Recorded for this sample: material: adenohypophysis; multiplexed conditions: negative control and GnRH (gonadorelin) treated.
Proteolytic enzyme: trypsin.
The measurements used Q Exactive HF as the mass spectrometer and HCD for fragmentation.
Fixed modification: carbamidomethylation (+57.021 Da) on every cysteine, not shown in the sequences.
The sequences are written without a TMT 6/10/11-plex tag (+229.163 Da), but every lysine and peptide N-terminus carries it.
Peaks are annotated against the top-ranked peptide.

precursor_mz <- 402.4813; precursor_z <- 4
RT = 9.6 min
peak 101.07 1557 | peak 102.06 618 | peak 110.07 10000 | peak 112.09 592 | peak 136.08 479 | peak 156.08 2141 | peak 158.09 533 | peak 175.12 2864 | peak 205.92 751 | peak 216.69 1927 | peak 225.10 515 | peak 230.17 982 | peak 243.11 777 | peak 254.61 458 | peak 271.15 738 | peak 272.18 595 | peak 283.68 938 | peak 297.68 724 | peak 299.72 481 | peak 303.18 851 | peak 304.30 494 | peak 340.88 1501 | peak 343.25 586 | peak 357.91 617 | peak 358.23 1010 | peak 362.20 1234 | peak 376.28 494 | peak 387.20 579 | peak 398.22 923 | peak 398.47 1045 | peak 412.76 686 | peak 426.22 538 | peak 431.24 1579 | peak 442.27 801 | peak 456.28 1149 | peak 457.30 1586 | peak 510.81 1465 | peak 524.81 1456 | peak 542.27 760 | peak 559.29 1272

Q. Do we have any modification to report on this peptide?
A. No, there is none to report.

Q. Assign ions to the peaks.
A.
101.07  imm(Q)
102.06  imm(E)
110.07  imm(H)
112.09  imm(R-NH3)
158.09  y1-NH3
175.12  y1
225.10  int. SH
230.17  whole tag
299.72  b3(2+)
303.18  y2
343.25  b1
398.22  p-NH3(4+)
398.47  p-NH3(4+)+i
412.76  b5(2+)
431.24  y3
456.28  b6(2+)
524.81  b7(2+)
542.27  y4-NH3
559.29  y4

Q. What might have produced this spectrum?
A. LVRPESHQQQR
Reliability: high, 99%

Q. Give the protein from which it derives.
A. F-box protein 44 (Fbxo44, A0A8I6A0Z6), residues 196 to 206.

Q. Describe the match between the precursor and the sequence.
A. A theoretical m/z of 402.4798 puts the error at +3.6 ppm.